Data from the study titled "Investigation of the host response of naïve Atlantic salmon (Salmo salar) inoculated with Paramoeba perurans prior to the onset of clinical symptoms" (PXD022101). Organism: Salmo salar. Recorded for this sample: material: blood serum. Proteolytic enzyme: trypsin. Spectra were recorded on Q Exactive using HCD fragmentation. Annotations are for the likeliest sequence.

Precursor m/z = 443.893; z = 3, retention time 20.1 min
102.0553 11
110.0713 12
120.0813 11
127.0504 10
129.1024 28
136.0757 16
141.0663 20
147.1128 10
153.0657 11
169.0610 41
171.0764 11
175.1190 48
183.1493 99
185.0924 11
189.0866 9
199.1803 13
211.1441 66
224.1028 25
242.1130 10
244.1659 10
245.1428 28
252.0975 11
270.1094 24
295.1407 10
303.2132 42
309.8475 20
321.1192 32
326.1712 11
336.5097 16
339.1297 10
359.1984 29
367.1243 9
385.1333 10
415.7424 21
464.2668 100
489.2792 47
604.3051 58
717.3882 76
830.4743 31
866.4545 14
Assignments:
m/z 175.12: y(1) +R
m/z 303.21: y(2) +K
m/z 489.28: y(4) +GE
m/z 245.14: y(4)^2
m/z 604.31: y(5) +D
m/z 717.39: y(6) +L
m/z 359.20: y(6)^2
m/z 830.47: y(7) +L
m/z 415.74: y(7)^2
m/z 464.27: y(8)^2 +P
m/z 169.06: b(2)-H2O
m/z 270.11: b(3)-H2O
m/z 385.13: b(4)-H2O
m/z 102.06: a(1)
m/z 183.15: int(PL-CO)
m/z 211.14: int(PL)
m/z 326.17: int(DPL)
Candidate: EGTDPLLDGEKR
Posterior probability: 99%
Mods: none | Molecular formula: C55H92N16O22 | Calculated monoisotopic mass: 1328.6572 Da | Explained intensity: 69% | Bond coverage: 7 of 11 | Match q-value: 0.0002 | Protein: Complement C3 isoform X1 (LOC106564830, A0A1S3L7F1) | Residues: 1559-1570 | Protein's organism: Salmo salar